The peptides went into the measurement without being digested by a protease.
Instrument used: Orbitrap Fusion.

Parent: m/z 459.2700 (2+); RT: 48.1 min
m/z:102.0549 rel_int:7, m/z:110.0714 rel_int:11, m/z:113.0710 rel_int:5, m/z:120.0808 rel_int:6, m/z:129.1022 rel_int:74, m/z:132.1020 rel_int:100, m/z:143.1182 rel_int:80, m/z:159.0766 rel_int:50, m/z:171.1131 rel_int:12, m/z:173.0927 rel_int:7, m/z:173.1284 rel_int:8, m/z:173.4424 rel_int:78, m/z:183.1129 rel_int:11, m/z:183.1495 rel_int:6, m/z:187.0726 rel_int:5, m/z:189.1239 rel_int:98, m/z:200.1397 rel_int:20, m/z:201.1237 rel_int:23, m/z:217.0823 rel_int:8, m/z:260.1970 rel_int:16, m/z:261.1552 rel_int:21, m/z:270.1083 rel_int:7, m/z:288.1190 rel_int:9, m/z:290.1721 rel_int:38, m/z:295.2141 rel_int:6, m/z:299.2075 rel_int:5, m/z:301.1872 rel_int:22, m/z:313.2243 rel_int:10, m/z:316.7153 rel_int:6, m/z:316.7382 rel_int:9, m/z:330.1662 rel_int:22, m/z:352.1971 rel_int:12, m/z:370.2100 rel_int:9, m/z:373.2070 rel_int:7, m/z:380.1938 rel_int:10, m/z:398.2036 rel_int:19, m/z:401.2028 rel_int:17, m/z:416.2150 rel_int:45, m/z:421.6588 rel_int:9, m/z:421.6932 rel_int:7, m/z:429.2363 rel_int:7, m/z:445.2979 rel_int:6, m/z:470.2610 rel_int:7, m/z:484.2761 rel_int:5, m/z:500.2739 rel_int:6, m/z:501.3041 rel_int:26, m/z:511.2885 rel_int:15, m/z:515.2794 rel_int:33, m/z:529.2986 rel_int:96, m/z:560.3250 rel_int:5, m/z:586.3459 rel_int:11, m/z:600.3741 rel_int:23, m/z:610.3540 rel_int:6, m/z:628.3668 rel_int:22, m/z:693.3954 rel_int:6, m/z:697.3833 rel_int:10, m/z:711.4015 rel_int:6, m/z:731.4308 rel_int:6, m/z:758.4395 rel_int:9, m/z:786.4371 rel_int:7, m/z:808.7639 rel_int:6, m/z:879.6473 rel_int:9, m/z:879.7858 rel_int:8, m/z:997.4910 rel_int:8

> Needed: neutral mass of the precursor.
(m/z − 1.00728) × 2 = 916.525 Da.

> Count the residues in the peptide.
Peptide length = 9 residues.

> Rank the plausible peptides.
#1 KATDIVTGL (prob. 99%)

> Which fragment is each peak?
132.1020 -> y1, 189.1239 -> y2, 529.2986 -> b5, 159.0766 -> internal TG, 416.2150 -> b4, 290.1721 -> y3, 501.3041 -> a5, 600.3741 -> a6, 201.1237 -> internal VT, 628.3668 -> b6, 330.1662 -> internal TDI, 301.1872 -> b3, 200.1397 -> b2, 398.2036 -> b4-H2O, 401.2028 -> internal ATDI, 511.2885 -> b5-H2O, 171.1131 -> y2-H2O, 183.1129 -> b2-NH3, 758.4395 -> a8, 288.1190 -> internal ATD, 173.1284 -> internal VT-CO, 217.0823 -> internal TD, 270.1083 -> internal ATD-H2O, 429.2363 -> internal TDIV, 786.4371 -> b8, 173.0927 -> internal AT, 711.4015 -> b7-H2O, 610.3540 -> b6-H2O